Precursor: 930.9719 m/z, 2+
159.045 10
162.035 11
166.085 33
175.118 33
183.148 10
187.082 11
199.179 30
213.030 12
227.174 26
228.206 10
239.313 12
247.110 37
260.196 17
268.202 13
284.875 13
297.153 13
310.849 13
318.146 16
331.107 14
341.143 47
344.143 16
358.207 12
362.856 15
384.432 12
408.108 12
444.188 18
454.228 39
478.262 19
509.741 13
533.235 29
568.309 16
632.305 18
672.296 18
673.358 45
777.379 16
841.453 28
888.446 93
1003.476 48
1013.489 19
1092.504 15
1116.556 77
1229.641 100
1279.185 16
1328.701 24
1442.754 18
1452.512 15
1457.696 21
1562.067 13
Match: VM[+15.9949]ATNVILDTNPSSINR, 99%
Mods: oxidation on M2; Elemental formula: C77H133N23O28S; Precursor mass error: -6.4 ppm; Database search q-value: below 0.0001; Neutral mass: 1859.929 Da
Fragment matches:
175.118: y(1)
199.179: internal-IL-CO
227.174: internal-IL
247.110: b(2)
318.146: b(3)
533.235: b(5)
632.305: b(6)
673.358: y(6)
888.446: y(8)
1003.476: y(9)
1116.556: y(10)
1229.641: y(11)
1328.701: y(12)
1442.754: y(13)

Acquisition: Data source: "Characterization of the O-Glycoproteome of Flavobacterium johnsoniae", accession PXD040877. Sample species: Flavobacterium johnsoniae UW101. Sample details: strain: UW101; material: soluble fraction; extract: SDS-PAGE gel bands, trypsin digest. Digest: trypsin. Note that the instrument was Orbitrap Fusion Lumos.